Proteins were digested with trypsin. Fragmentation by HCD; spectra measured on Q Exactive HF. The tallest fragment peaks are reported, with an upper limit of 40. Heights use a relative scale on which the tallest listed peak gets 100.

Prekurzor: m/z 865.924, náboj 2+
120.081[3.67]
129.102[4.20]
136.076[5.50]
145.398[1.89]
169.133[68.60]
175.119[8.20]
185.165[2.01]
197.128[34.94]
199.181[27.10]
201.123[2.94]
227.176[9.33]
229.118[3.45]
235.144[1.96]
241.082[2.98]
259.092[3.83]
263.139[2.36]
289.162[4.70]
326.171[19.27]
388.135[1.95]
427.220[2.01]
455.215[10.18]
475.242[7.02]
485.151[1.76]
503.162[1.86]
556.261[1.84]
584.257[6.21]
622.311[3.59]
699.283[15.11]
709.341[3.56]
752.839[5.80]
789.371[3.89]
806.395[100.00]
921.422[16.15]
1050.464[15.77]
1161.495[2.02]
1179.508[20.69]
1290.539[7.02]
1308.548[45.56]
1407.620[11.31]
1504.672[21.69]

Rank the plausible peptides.
IIPVEEEDPSFWNR - 99%

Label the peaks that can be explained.
imm(F) at 120.081 | int(PV-CO) at 169.133 | y1 at 175.119 | int(PV) at 197.128 | a2 at 199.181 | int(VE-CO) at 201.123 | b2 at 227.176 | int(VE) at 229.118 | int(EE-H2O) at 241.082 | int(EE) at 259.092 | y2 at 289.162 | int(PVE) at 326.171 | int(EEE) at 388.135 | int(PVEE) at 455.215 | y3 at 475.242 | int(EEED) at 503.162 | int(PVEEE) at 584.257 | y4 at 622.311 | int(PVEEED) at 699.283 | y5 at 709.341 | y12(2+) at 752.839 | y6-NH3 at 789.371 | y6 at 806.395 | y7 at 921.422 | y8 at 1050.464 | y9-H2O at 1161.495 | y9 at 1179.508 | y10-H2O at 1290.539 | y10 at 1308.548 | y11 at 1407.620 | y12 at 1504.672

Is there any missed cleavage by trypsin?
There are none.

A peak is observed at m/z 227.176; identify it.
The annotation at m/z 227.176 is b2, which stands for the first 2 residues (II), charge 1+.